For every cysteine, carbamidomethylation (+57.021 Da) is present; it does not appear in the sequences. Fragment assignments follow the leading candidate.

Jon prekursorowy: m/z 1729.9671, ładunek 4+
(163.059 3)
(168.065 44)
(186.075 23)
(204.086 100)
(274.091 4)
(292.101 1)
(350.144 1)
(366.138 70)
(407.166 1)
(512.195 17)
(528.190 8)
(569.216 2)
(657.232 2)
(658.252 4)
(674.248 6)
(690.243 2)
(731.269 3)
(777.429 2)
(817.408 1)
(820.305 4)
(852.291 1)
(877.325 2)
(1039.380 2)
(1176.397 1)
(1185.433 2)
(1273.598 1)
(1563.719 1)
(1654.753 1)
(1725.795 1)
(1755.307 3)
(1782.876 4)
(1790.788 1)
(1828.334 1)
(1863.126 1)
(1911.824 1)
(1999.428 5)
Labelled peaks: nothing assigned
Best match: no reliable match
Neutral mass: 6915.839 Da

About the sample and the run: The digest was prepared with trypsin. Note that fragmentation was by HCD.